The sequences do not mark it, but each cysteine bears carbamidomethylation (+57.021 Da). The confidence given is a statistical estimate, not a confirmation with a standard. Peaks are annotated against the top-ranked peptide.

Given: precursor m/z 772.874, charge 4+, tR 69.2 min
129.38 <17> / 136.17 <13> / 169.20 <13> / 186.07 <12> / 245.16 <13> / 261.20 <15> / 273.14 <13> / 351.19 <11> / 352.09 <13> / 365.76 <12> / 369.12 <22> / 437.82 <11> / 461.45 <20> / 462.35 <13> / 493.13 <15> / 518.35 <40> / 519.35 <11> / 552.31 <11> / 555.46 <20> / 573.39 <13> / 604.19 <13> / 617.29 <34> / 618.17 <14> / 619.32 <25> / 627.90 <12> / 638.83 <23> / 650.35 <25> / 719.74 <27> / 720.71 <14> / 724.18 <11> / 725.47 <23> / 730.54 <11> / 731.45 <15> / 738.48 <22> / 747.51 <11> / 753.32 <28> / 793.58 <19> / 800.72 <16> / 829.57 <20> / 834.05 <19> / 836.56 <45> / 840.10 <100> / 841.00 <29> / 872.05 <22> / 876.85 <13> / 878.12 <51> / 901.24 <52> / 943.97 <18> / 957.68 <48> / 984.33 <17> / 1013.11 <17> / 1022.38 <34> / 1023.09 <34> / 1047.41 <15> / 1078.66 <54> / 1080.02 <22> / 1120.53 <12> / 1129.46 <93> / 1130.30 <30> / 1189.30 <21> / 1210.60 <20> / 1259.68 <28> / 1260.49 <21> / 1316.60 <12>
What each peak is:
273.14	y4^2
793.58	y6
836.56	y14^2
901.24	y15^2
957.68	y16^2
638.83	y16^3
1022.38	y17^2
1078.66	y18^2
1129.46	y19^2
753.32	y19^3
1210.60	y20^2
840.10	y21^3
1316.60	y22^2
878.12	y22^3
186.07	b2
1080.02	b20^2
1013.11	y17-H2O^2
369.12	b4-H2O
136.17	immonium Y
Sequence: ANNSANPYTLEIEACERPAGHFTWAIR
How sure: almost certain
Modified residues: only the fixed ones; Chemical formula: C135H202N40O42S; Calculated mass: 3087.4621 Da; Share of listed intensity explained: 45%; Cleavages seen: 13 of 26; From protein: DUF1508 domain-containing protein (BK022_15025, A0A1S1P5Y1); Order taken from the database: A1-N2, N3-A5, A14-G20, F22-T23, W24-R27

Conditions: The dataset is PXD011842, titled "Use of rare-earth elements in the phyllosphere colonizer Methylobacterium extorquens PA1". Sample from Methylorubrum extorquens PA1. Cleavage enzyme: trypsin. The measurements used Orbitrap Fusion as the mass spectrometer and HCD for fragmentation. MS2 resolution: low (0.5 m/z tolerance).